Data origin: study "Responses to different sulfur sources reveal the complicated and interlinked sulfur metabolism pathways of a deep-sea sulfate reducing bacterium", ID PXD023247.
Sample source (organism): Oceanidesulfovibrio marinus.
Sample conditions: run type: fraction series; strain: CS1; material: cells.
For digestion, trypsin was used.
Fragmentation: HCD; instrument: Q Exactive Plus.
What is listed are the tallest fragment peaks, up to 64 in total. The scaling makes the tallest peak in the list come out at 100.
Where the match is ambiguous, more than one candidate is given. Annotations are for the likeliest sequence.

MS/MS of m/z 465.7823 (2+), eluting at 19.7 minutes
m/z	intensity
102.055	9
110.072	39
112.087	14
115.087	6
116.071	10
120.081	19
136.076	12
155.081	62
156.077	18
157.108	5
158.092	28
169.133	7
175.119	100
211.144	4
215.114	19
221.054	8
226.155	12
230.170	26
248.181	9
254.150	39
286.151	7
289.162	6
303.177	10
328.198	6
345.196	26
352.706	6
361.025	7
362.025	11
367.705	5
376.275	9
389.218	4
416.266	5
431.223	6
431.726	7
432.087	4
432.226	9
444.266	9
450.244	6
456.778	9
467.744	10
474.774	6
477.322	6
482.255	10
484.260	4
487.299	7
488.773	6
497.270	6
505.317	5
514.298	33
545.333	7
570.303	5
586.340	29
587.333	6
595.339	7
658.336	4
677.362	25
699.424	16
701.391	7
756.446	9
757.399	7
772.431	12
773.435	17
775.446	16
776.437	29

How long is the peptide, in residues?
Length: 7 residues.

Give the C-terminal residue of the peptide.
The residue is arginine (R).

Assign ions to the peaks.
[(175.12, "y1 +R"), (416.27, "y4 +ALG"), (487.30, "y5 +A"), (345.20, "b1 +[TMT6plex]-D"), (444.27, "b2 +V"), (586.34, "b4 +AA"), (699.42, "b5 +L"), (756.45, "b6 +G"), (157.11, "y1-H2O"), (158.09, "y1-NH3"), (215.11, "y2-NH3"), (328.20, "y3-NH3"), (456.78, "precursor-H2O²⁺"), (112.09, "imm. R-NH3"), (230.17, "intact tag")]

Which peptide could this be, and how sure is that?
[TMT6plex]-DVAALGR (prob. 0.98)

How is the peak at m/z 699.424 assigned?
The peak at m/z 699.424 is the ion b5, which here means the first 5 residues (DVAAL), charge 1+.

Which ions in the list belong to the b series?
b1, b2, b4, b5 and b6.